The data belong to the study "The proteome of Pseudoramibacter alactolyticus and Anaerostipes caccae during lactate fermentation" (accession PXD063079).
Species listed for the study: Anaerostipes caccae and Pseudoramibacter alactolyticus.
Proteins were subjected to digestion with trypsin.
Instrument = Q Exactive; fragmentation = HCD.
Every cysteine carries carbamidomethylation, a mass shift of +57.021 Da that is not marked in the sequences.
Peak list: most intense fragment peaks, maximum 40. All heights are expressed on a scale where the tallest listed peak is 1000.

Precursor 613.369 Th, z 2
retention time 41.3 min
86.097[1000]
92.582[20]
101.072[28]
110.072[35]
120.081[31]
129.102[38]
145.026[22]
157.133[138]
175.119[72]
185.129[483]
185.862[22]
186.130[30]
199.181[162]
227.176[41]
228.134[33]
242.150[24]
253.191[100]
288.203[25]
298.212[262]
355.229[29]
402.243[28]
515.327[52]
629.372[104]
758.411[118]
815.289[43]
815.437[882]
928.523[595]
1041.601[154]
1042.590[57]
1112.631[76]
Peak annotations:
175.119,y1 +R
288.203,y2 +I
402.243,y3 +N
515.327,y4 +L
629.372,y5 +N
758.411,y6 +E
815.437,y7 +G
928.523,y8 +I
1041.601,y9 +I
1112.631,y10 +A
185.129,b2 +IA
298.212,b3 +I
157.133,a2
199.181,int(II-CO)
227.176,int(II)
228.134,int(NL)
86.097,immonium L/I
186.130,b2 isotope
Peptide call: IAIIGENLNIR
Probability: 0.99
PTMs: none
Elemental formula: C54H96N16O16
Theoretical neutral mass: 1224.7190 Da
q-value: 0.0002
Source protein: Elongation factor Ts (tsf, B0MDL8)
Location: 133-143
Taxon: Anaerostipes caccae